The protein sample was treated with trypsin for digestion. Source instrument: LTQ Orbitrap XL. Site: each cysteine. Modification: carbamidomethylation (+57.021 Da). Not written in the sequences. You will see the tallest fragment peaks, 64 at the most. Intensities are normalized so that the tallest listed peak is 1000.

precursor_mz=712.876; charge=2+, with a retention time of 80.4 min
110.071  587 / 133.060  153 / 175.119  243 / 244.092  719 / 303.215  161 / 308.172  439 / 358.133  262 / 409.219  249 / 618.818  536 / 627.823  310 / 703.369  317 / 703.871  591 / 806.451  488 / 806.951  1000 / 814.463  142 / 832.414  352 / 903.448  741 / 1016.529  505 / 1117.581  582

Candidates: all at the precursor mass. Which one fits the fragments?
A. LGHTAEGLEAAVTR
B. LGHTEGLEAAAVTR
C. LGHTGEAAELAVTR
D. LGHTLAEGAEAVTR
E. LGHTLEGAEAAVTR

D: LGHTLAEGAEAVTR.

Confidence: 99%
Fragment matches:
- 110.071: imm H
- 175.119: y1
- 308.172: b3
- 409.219: b4
- 618.818: y12-H2O^2
- 627.823: y12^2
- 703.369: y7
- 703.871: parent-H2O^2
- 832.414: y8
- 903.448: y9
- 1016.529: y10
- 1117.581: y11